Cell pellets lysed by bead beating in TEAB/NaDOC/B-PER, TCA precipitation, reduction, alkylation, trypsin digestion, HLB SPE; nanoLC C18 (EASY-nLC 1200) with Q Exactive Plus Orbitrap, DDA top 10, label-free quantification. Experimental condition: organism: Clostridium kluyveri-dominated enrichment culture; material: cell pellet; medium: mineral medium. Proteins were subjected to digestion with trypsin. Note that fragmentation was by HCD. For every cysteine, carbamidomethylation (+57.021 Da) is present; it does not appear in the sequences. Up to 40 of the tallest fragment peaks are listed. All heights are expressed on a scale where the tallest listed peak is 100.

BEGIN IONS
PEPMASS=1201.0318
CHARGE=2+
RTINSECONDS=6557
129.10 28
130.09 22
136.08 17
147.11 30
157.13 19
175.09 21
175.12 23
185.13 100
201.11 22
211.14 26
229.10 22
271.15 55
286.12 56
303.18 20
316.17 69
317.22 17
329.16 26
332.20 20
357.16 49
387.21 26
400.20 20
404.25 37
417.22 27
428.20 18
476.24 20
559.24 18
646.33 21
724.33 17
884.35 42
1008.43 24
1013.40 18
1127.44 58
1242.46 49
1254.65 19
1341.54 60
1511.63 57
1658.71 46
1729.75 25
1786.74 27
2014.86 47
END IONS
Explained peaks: y(1) (175.12) | y(2) (303.18) | y(3) (417.22) | y(5) (724.33) | y(6) (884.35) | y(7) (1013.40) | y(8) (1127.44) | y(9) (1242.46) | y(10) (1341.54) | y(12) (1511.63) | y(13) (1658.71) | y(14) (1729.75) | y(17) (2014.86) | b(2) (185.13) | b(3) (316.17) | b(4) (387.21) | y(3)-NH3 (400.20) | a(2) (157.13) | int PM-CO (201.11) | int PM (229.10) | int PMG (286.12) | int APMG (357.16)
Peptide: IAMAPMGAFGLVDNECCFNQR (confident)
Mods: only the fixed ones
Formula: C101H157N29O31S4
Intensity explained: 66%
Bonds covered: 15 of 20
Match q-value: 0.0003
Order not fixed by the main ion series: I1-A2, P5-G7, G10-L11, C17-F18